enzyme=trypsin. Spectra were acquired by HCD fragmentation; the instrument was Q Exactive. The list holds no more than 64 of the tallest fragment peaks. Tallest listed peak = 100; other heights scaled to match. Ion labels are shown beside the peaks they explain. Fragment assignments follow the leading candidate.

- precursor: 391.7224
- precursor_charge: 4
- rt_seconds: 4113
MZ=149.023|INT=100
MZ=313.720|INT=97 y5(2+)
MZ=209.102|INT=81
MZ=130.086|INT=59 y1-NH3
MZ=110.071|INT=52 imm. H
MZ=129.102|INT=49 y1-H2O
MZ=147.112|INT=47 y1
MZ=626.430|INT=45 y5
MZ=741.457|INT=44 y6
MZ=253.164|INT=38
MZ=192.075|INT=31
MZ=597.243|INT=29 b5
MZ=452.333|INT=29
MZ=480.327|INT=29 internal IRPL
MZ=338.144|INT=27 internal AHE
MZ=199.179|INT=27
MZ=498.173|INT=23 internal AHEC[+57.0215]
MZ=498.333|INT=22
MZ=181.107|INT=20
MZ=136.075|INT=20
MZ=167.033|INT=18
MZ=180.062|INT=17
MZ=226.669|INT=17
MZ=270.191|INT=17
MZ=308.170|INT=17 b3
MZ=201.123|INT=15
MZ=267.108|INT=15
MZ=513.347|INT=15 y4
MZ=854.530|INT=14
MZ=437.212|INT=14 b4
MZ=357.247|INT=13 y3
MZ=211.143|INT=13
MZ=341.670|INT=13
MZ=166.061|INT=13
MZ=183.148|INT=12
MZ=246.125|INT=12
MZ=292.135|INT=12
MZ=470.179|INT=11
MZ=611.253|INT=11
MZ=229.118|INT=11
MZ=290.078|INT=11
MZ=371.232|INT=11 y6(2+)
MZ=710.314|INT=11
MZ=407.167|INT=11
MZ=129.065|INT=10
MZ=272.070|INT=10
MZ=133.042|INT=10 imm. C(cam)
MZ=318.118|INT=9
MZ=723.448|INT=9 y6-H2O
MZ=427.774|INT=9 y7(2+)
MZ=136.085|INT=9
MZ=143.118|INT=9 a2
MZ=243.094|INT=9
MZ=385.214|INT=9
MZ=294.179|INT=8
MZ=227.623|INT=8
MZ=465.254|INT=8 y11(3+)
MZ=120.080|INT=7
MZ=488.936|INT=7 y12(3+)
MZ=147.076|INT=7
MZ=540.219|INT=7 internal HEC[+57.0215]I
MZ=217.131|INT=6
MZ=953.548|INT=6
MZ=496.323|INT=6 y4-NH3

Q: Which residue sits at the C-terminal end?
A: It is lysine (K).

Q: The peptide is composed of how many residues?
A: A total of 13 residues.

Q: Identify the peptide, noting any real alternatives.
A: VAHEC[+57.0215]IIDIRPLK
Chance of being right: 0.99

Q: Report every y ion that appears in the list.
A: y1, y3, y4, y5, y6, y7, y11 and y12.

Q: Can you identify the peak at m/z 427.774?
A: You are looking at y7(2+) at m/z 427.774, which corresponds to the last 7 residues (IDIRPLK), charge 2+.

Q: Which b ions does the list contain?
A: b3, b4 and b5.

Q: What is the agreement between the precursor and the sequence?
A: The mass error is +0.1 ppm, as the calculated m/z is 391.7223.